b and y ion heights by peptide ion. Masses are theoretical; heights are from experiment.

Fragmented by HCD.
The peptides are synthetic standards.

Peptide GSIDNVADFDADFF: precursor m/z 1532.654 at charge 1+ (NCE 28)
(313.155,2434) = y2
(487.215,2164) = b5
(586.283,10000) = b6
(657.320,5503) = b7
(772.347,5679) = b8
(919.416,4568) = b9
(947.378,2683) = y8
(1034.443,3689) = b10
(1105.480,1990) = b11
(1367.575,2349) = b13

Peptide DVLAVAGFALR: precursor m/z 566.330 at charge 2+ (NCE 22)
(175.119,512) = y1
(215.103,4104) = b2
(288.203,759) = y2
(328.187,4812) = b3
(359.240,899) = y3
(367.221,301) = y7++
(399.224,6943) = b4
(459.282,3972) = y9++
(498.292,4419) = b5
(506.309,931) = y4
(563.330,7910) = y5
(569.329,2864) = b6
(626.351,510) = b7
(634.367,10000) = y6
(733.436,6919) = y7
(773.419,375) = b8
(804.473,5562) = y8
(844.456,363) = b9
(917.557,2429) = y9
(957.540,158) = b10

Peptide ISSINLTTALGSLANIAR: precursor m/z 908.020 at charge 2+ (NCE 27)
(175.119,743) = y1
(201.123,430) = b2
(246.156,1251) = y2
(288.155,870) = b3
(359.240,447) = y3
(401.239,490) = b4
(473.283,1450) = y4
(515.282,2123) = b5
(544.320,1907) = y5
(628.366,1593) = b6
(657.404,919) = y6
(729.414,585) = b7
(744.436,2500) = y7
(801.458,10000) = y8
(830.462,300) = b8
(901.499,876) = b9
(914.542,5864) = y9
(985.579,4541) = y10
(1014.583,557) = b10
(1086.627,5747) = y11
(1187.674,8086) = y12
(1300.758,1898) = y13
(1414.801,3071) = y14

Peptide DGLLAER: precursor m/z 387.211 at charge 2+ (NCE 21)
(173.056,662) = b2
(175.119,442) = y1
(244.645,527) = y4++
(286.140,3657) = b3
(301.187,773) = y5++
(304.162,689) = y2
(329.698,65) = y6++
(375.199,6299) = y3
(399.224,389) = b4
(470.261,127) = b5
(488.283,10000) = y4
(601.367,745) = y5
(658.388,134) = y6

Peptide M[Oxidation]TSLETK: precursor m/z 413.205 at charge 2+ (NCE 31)
(147.113,3533) = y1
(248.160,10000) = y2
(249.090,1943) = b2
(377.203,2598) = y3
(490.287,3408) = y4
(577.319,7212) = y5
(678.367,1897) = y6